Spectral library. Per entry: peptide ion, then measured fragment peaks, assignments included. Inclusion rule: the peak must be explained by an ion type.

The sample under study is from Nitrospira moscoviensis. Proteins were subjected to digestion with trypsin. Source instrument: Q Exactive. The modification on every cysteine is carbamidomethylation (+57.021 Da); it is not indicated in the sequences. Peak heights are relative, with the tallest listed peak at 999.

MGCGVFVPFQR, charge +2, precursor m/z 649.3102
101.071 67 Imm-Q
104.053 330 Imm-M
120.081 290 Imm-F
133.042 417 Imm-C(cam)
175.118 303 y(1)
189.068 88 b(2)
218.058 247 internal-GC
245.127 56 internal-PF
247.141 36 internal-VF
275.080 90 internal-GCG
286.149 56 y(2)-NH3
317.127 225 internal-CGV
321.101 41 a(3)
349.098 143 b(3)
373.184 109 internal-PFQ
374.146 60 internal-GCGV
406.120 60 b(4)
529.281 44 y(4)-H2O
530.269 280 y(4)-NH3
547.295 999 y(4)
646.365 280 y(5)
793.430 938 y(6)
949.514 360 y(8)
Posterior probability: 99%

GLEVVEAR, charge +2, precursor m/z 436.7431
72.081 518 Imm-V
86.097 999 Imm-L/I
102.055 181 Imm-E
112.087 69 Imm-R-NH3
143.117 906 a(2)
158.092 101 y(1)-NH3
171.112 299 b(2)
175.118 286 y(1)
246.155 216 y(2)
300.154 67 b(3)
375.197 81 y(3)
474.262 270 y(4)
573.327 173 y(5)
684.363 70 y(6)-H2O
Posterior probability: 99%